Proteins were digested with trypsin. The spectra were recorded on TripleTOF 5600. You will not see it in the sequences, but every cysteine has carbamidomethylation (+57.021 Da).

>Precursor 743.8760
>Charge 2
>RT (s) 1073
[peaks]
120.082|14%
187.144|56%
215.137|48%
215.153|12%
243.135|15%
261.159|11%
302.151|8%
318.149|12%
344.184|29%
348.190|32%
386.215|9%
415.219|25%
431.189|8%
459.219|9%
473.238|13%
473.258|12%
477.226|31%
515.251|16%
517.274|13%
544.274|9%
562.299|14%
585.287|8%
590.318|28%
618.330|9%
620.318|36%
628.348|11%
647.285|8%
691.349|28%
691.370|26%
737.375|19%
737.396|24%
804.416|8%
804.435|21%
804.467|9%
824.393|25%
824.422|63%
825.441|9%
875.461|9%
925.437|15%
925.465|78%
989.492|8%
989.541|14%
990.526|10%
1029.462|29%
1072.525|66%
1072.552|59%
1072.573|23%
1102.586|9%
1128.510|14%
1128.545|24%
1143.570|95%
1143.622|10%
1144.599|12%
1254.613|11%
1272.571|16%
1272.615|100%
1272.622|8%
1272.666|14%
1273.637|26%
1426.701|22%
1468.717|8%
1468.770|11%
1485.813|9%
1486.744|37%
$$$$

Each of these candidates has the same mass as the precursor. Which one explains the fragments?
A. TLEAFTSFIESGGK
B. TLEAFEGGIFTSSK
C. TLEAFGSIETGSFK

(A)
Number of matched b and y ions: 13 for A, 7 for B and 7 for C.

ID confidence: firm
Peaks accounted for: y12 (1272.615) | y11 (1143.570) | y9 (925.465) | y10 (1072.525) | y8 (824.422) | a2 (187.144) | b2 (215.137) | prec (1486.744) | y4 (348.190) | y5 (477.226) | b3 (344.184) | y6 (590.318) | b4 (415.219) | y7 (737.375) | LE internal (243.135) | F immonium (120.082) | y12-H2O (1254.613) | y3 (261.159) | y5-H2O (459.219) | b5-H2O (544.274)